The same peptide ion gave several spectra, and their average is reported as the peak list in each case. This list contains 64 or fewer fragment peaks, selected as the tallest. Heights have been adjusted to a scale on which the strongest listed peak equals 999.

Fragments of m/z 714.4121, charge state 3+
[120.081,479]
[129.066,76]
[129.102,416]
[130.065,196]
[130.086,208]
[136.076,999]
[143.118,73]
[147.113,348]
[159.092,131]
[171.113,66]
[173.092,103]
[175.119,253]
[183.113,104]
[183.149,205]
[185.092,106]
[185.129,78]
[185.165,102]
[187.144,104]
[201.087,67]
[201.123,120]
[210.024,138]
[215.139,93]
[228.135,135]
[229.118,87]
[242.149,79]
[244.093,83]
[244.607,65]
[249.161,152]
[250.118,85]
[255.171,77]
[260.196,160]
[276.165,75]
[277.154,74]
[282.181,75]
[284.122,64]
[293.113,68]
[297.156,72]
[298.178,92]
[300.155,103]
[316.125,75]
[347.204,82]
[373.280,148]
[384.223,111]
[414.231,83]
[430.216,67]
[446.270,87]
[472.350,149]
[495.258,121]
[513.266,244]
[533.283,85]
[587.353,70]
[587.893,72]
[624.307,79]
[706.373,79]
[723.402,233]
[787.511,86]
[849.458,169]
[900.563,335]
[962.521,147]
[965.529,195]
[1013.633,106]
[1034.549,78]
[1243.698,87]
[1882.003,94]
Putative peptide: [Formyl]-LNKEPIIEYLNSNIVLLK
Confidence: tentative, 60%
Alternatives: LNK[Formyl]EPIIEYLNSNIVLLK (tentative, 40%)
Too few site-determining ions to place the modification firmly.
Organism: Escherichia coli
Annotated peaks, assuming the first:
- 147.11: y1+
- 260.20: y2+
- 373.28: y3+
- 187.14: y3++
- 472.35: y4+
- 1013.63: y9+
- 384.22: b3+
- 513.27: b4+
- 723.40: b6+
- 965.53: b8+
- 129.10: y1-H2O+
- 130.09: y1-NH3+
- 495.26: b4-H2O+
- 706.37: b6-NH3+
- 228.14: a2+
- 249.16: internal-YL-CO
- 277.15: internal-YL
- 293.11: internal-EY
- 316.13: internal-NSN
- 414.23: internal-SNIV
- 136.08: immonium Y

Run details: The sample material stems from Escherichia coli. Fragmentation: HCD.